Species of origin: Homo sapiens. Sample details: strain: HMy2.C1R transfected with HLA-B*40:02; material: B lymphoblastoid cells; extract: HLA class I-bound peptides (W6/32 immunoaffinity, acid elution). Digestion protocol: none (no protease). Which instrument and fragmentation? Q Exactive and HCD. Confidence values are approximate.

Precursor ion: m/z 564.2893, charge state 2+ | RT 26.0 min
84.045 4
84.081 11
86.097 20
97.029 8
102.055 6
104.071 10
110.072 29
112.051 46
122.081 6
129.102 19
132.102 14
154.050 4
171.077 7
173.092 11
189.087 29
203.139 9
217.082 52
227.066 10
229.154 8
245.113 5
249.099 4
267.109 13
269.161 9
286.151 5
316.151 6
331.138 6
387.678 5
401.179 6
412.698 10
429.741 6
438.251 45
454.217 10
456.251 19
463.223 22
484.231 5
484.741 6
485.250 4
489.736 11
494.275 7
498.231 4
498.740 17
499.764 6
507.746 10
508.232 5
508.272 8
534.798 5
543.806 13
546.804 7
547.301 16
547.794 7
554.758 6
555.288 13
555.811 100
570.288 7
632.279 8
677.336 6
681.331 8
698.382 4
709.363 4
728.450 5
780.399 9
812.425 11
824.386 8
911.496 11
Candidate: SEVNKHETAL - very high
Modifications: none; Calculated mass: 1126.5619 Da; Matched intensity: 41%; Backbone bonds with an ion: 7 of 9; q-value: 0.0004; Taxon: Homo sapiens; Measured neutral mass: 1126.564 Da; Residues whose order the peaks leave open: S1-E2, H6-E7
Ion assignments: 132.102 y1+ +L, 203.139 y2+ +A, 570.288 y5+ +HET, 698.382 y6+ +K, 812.425 y7+ +N, 911.496 y8+ +V, 456.251 y8++, 217.082 b2+ +SE, 316.151 b3+ +V, 824.386 b7+, 412.698 b7++, 463.223 b8++ +T, 498.740 b9++ +A, 677.336 b6-H2O+, 454.217 b8-H2O++, 489.736 b9-H2O++, 189.087 a2+, 555.288 parent-H2O++, 84.045 Imm-E-H2O, 84.081 Imm-K-NH3, 86.097 Imm-L/I, 102.055 Imm-E, 110.072 Imm-H